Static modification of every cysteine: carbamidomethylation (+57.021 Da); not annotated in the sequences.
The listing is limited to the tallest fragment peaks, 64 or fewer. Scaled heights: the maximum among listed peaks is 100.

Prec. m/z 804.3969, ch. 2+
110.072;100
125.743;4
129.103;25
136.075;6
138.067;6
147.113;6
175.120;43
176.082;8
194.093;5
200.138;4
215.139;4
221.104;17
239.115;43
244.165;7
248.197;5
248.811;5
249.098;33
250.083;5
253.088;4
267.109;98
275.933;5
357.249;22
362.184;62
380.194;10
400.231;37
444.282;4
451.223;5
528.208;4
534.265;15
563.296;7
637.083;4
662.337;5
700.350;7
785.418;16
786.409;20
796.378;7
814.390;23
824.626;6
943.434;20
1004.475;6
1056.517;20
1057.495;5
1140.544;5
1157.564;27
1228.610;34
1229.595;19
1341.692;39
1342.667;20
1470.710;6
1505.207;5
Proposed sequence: HELATIENHYPQR
How sure: very strong
Other possibilities: none found
Modifications: none | Elemental formula: C70H106N22O22 | Precursor mass error: -3.7 ppm | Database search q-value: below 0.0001 | From protein: NADH-cytochrome b5 reductase 2 (mcr-1, Q7SFY2) | Organism: Neurospora crassa | Residues whose order the peaks leave open: P11-Q12
Annotation: 110.072 imm H | 267.109 b2 | 362.184 b3-18 | 239.115 a2 | 175.120 y1 | 1341.692 y11 | 400.231 y3 | 1228.610 y10 | 249.098 b2-18 | 1157.564 y9 | 814.390 y6 | 943.434 y7 | 1056.517 y8 | 534.265 b5-18 | 380.194 b3 | 563.296 y4 | 700.350 y5 | 136.075 imm Y | 1470.710 y12 | 1140.544 y9-17 | 451.223 b4 | 662.337 y11-18^2 | 215.139 internal TI

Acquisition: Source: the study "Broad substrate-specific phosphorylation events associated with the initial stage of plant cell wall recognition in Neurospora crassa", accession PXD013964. This sample is of Neurospora crassa origin. Sample details: strain: FGSC 2489; genotype: wild type; medium: Vogel's salts, pre-grown on 2% sucrose; treatment: D-xylose; dose: 2 mM; time: 2 minute. Proteins were proteolysed with trypsin. The spectra were recorded on Q Exactive.